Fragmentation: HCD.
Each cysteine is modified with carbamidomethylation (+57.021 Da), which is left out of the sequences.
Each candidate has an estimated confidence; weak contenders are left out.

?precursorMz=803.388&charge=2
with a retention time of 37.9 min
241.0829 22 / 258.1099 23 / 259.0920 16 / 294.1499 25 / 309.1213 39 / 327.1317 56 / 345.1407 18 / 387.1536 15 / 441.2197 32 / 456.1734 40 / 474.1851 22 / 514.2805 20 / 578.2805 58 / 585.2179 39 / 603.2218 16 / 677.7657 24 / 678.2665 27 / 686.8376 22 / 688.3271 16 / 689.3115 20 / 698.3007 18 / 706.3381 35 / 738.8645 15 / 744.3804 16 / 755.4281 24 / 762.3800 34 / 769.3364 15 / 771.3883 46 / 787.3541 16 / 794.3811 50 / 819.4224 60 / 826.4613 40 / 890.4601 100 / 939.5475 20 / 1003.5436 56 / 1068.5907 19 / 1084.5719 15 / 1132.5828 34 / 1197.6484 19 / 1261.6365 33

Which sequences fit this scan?
ESQEELALQHFM(ox)K (0.99)

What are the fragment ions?
int EE-H2O 241.08, int QE 258.11, int EE 259.09, y2 294.15, b3-H2O 327.13, b3 345.14, int QEE 387.15, y3 441.22, b4-H2O 456.17, b4 474.19, y4-CH4SO 514.28, y4 578.28, b5-H2O 585.22, y11-NH3++ 686.84, y5-NH3 689.31, b6-H2O 698.30, y5 706.34, y12++ 738.86, y6-CH4SO 755.43, b7-H2O 769.34, precursor-CH4SO++ 771.39, b7 787.35, precursor-H2O++ 794.38, y6 819.42, y7-CH4SO 826.46, y7 890.46, y8-CH4SO 939.55, y8 1003.54, y9-CH4SO 1068.59, y9 1132.58, y10 1261.64

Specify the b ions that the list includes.
b3, b4 and b7.

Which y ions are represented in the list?
y2, y3, y4, y5, y6, y7, y8, y9, y10 and y12.

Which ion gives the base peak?
That peak, m/z 890.4601, is y7: the last 7 residues (ALQHFMK), charge 1+.

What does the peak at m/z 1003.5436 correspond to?
You are looking at y8 at m/z 1003.5436, which corresponds to the last 8 residues (LALQHFMK), charge 1+.